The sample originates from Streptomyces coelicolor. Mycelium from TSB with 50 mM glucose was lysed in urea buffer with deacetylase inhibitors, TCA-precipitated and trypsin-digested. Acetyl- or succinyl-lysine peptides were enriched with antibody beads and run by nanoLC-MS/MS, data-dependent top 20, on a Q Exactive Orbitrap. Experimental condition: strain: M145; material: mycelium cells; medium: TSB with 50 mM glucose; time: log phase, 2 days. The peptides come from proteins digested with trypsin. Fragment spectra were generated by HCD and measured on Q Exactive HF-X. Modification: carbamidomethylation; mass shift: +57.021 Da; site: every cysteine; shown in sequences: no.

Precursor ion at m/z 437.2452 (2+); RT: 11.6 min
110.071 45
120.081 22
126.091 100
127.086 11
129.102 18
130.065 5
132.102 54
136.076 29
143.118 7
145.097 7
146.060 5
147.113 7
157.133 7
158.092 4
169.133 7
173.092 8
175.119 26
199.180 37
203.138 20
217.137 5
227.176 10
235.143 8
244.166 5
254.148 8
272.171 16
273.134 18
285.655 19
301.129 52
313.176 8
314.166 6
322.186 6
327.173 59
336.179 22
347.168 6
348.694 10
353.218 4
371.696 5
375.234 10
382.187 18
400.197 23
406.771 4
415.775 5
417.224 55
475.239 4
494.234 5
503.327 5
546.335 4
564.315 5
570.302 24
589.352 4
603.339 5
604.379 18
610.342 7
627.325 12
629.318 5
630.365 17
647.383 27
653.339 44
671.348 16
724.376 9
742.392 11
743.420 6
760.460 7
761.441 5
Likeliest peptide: HYVK(ac)TAL
Posterior probability: 95%
Runners-up: -
Modifications: acetylation on K4 | Theoretical neutral mass: 872.4756 Da | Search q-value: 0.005 | Protein: Uncharacterized protein (desD, Q9L069) | Residues: 291-297 | Organism: Streptomyces coelicolor | Observed mass: 872.476 Da | Cleavage: one end was not made by the enzyme | Residues the ladder does not order: H1-Y2
Interpreted peaks: 110.071 = imm(H), 126.091 = imm(K(ac)-17), 132.102 = y1, 136.076 = imm(Y), 143.118 = imm(K(ac)), 145.097 = TA-28 internal, 173.092 = TA internal, 203.138 = y2, 273.134 = a2, 285.655 = b4^2, 301.129 = b2, 327.173 = b5-18^2, 336.179 = b5^2, 371.696 = b6^2, 382.187 = b3-18, 400.197 = b3, 570.302 = b4, 653.339 = b5-18, 671.348 = b5, 724.376 = b6-18, 742.392 = b6